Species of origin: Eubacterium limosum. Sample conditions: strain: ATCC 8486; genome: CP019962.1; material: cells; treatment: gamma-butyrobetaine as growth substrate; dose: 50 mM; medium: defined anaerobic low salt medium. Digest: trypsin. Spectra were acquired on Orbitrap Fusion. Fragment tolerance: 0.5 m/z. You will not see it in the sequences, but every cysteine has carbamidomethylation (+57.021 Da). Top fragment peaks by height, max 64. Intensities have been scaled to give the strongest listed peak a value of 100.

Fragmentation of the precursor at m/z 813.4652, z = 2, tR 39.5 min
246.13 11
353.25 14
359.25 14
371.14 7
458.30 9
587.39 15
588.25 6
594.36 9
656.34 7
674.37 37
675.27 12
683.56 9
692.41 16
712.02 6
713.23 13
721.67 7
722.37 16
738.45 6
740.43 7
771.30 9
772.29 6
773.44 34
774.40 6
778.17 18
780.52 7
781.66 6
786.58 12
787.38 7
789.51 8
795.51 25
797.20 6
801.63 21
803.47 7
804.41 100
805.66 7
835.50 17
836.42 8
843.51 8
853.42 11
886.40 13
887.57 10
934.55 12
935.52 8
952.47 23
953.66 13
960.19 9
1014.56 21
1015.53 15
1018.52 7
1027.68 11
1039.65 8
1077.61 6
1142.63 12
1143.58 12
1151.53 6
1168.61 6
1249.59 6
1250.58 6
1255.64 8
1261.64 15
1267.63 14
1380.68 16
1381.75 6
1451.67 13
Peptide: EIQLQQIVSEVIAR (firm, 99%)
Modified residues: none; Mass error: +0.6 ppm; Intensity explained: 67%; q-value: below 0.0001
Peak annotations: parent-H2O^2 804.41, y6 674.37, y7 773.44, b8 952.47, y9 1014.56, b7-H2O 835.50, y12^2 692.41, b6-H2O 722.37, b12 1380.68, y9 M+1 1015.53, y5 587.39, b11 1267.63, b3-H2O 353.25, y3 359.25, y8 886.40, b8 M+1 953.66, b13 1451.67, b8-H2O 934.55, y6 M+1 675.27, y10 1142.63, b7 853.42, y2 246.13, y4 458.30, y12-H2O^2 683.56, b5-H2O 594.36, y11 1255.64, b9 1039.65, b3 371.14, b6 740.43, y6-H2O 656.34, b10 1168.61, y5 M+1 588.25, b10-NH3 1151.53, b11-H2O 1249.59, y7 M+1 774.40, b12 M+1 1381.75